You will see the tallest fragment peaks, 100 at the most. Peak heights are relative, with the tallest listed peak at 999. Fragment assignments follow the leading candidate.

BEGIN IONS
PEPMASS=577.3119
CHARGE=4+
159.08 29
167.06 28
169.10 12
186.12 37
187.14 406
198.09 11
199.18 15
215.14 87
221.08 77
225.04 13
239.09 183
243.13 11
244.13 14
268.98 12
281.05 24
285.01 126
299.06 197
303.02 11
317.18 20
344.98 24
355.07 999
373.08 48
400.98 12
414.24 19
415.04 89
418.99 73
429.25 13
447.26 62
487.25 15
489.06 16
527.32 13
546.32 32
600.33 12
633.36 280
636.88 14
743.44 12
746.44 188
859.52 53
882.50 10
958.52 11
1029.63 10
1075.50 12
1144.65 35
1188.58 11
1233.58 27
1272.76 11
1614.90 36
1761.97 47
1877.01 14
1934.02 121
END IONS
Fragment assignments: 447.26 y3; 546.32 y4; 633.36 y5; 317.18 y5²⁺; 746.44 y6; 859.52 y7; 1029.63 y9; 1144.65 y10; 1272.76 y11; 636.88 y11²⁺; 743.44 y13²⁺; 1614.90 y14; 1761.97 y15; 1877.01 y16; 1934.02 y17; 215.14 b2; 244.13 y2-H2O; 429.25 y3-H2O; 958.52 y17-H2O²⁺; 187.14 a2; 159.08 internal-GT; 414.24 internal-KDGL; 487.25 internal-SVK[Carbamidomethyl]D
Ranked matches:
* TLGTGDFENVKDGLLISVK[Carbamidomethyl]DK: uncertain
* TLGTGDFENVKDGLLISVKD[Carbamidomethyl]K: outside chance

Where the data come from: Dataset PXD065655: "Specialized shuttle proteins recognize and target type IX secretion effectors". Material from Flavobacterium johnsoniae was analysed. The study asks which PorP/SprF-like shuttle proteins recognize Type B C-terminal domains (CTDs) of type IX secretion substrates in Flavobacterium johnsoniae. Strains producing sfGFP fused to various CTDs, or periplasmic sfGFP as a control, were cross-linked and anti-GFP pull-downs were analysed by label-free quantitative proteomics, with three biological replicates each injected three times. Recorded for this sample: strain: CJ1827 (streptomycin-resistant derivative of ATCC 17061); material: cell lysate; medium: Casitone Yeast Extract (CYE); extract: anti-GFP co-immunoprecipitation after DSSO cross-linking. Protease used: trypsin. Acquired on Q Exactive Plus. Fragment m/z values are singly charged equivalents where a charge could be assigned, and as recorded otherwise.